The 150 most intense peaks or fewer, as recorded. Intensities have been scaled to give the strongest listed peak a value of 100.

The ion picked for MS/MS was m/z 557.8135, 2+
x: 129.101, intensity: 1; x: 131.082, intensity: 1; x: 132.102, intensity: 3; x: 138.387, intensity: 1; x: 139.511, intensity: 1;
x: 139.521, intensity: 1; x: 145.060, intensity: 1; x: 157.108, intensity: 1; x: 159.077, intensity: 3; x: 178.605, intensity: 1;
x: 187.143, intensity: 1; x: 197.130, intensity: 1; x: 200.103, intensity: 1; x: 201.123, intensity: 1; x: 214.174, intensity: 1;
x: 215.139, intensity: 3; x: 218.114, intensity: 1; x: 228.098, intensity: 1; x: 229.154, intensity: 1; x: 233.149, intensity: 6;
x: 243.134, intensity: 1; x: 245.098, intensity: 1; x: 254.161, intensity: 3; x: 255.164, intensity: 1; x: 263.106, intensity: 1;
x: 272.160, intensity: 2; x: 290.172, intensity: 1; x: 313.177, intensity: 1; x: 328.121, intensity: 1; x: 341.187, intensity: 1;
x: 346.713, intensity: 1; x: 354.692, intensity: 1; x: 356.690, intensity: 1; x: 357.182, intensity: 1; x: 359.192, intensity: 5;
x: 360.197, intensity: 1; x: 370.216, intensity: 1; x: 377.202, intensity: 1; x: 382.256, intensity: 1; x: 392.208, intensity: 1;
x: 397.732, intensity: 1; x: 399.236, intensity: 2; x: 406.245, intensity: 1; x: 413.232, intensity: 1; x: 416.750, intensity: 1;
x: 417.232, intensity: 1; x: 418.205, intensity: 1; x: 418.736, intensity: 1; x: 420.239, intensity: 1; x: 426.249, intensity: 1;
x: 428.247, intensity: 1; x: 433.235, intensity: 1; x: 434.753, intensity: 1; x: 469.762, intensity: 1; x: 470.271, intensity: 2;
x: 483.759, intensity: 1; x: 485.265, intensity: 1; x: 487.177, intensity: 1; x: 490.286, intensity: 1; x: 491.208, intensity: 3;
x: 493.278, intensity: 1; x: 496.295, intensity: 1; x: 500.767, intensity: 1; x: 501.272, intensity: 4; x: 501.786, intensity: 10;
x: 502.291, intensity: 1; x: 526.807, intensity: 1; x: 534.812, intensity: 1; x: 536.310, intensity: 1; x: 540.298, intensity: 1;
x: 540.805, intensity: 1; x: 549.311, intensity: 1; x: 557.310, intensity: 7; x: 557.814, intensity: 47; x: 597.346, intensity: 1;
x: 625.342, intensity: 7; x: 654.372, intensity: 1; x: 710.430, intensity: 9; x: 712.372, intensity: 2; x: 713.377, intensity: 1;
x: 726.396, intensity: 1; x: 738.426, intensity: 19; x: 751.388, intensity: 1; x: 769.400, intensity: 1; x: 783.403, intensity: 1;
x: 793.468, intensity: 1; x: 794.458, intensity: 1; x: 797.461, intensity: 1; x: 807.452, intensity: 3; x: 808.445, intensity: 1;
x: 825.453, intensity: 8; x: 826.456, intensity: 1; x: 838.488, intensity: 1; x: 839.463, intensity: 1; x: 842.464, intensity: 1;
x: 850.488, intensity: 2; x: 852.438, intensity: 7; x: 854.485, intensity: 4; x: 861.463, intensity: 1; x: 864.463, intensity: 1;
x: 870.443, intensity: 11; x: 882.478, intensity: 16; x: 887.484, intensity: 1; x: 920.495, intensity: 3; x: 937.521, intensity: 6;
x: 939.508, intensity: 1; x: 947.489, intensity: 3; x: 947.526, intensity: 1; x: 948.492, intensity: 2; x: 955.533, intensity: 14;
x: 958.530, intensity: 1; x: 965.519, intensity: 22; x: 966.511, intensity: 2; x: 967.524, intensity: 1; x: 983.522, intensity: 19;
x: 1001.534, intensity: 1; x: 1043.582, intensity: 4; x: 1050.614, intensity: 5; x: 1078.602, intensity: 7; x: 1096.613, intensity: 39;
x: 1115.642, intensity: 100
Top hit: RPKNEISGTL (very high)
Monoisotopic mass: 1113.6142 Da
Precursor mass error: -1.6 ppm
Intensity explained: 43%
Source protein: Uncharacterized protein NKAPD1 (NKAPD1, Q6ZUT1)
Position in protein: 74-83
Measured neutral mass: 1113.612 Da
Residues the ladder does not order: R1-P2
Annotation: y1 132.102, y2-H2O 215.139, y2 233.149, b2 254.161, b2 M+1 255.164, y3-H2O 272.160, y3 290.172, b5++ 313.177, y4-H2O 359.192, y4-H2O M+1 360.197, y4 377.202, b3 382.256, b7++ 413.232, y5 490.286, b4 496.295, parent++ 557.814, a5 597.346, b5 625.342, a6 710.430, b6 738.426, a7 797.461, b7-H2O 807.452, b7 825.453, b7 M+1 826.456, a8 854.485, y8 861.463, b8-H2O 864.463, b8 882.478, a9 955.533, b9-H2O 965.519, b9 983.522

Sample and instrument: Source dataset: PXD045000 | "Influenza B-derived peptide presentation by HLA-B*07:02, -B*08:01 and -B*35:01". Organism(s): Homo sapiens. Recorded for this sample: strain: C1R.B*07:02; material: B-lymphoblastoid cells; genotype: transfected with HLA-B*07:02; treatment: uninfected; extract: HLA class I peptides immunopurified with W6/32 antibody; fraction: pool 2. The peptides were not produced by a protease digestion step. Instrument for these spectra: Q Exactive.